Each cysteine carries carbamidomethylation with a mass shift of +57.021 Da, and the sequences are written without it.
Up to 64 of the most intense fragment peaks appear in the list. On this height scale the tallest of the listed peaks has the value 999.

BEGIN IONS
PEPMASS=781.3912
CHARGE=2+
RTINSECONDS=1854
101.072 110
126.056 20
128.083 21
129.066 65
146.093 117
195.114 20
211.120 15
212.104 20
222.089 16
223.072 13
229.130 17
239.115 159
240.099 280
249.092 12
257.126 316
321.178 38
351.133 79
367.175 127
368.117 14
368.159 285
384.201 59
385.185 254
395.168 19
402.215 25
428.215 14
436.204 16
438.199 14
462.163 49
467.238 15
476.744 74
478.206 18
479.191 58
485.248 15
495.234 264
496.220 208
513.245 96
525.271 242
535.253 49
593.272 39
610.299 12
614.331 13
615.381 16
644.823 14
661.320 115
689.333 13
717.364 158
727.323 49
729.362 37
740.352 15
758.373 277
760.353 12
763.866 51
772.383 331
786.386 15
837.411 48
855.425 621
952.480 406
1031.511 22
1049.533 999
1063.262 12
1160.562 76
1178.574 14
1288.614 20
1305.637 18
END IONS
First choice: QQQQPPPPPQDSSK [0.99]
Modified residues: none
Formula: C66H104N20O24
Monoisotopic mass: 1560.7532 Da
Bonds covered: 10 of 13
Species: Homo sapiens
Stretches of unproven order: P9-Q10, S12-K14
Assignments:
- 1049.533: y10
- 855.425: y8
- 952.480: y9
- 772.383: prec-H2O++
- 257.126: b2
- 368.159: b3-NH3
- 240.099: b2-NH3
- 758.373: y7
- 495.234: b4-H2O
- 385.185: b3
- 525.271: y10++
- 496.220: b4-NH3
- 239.115: b2-H2O
- 717.364: y13++
- 367.175: b3-H2O
- 661.320: y6
- 101.072: a1
- 513.245: b4
- 1160.562: y11-NH3
- 476.744: y9++
- 535.253: int PPPQD
- 837.411: y8-H2O
- 593.272: b5-NH3
- 321.178: y3
- 1288.614: y12-NH3
- 195.114: int PP
- 229.130: a2
- 436.204: y4
- 485.248: a4
- 438.199: int PPQD
- 428.215: y8++
- 644.823: y12-NH3++
- 614.331: int PPPPPQ
- 610.299: b5

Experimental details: The sample originates from Homo sapiens. The sample: method: Q Exactive, LC-MS/MS. The technique used to fragment the peptides was HCD.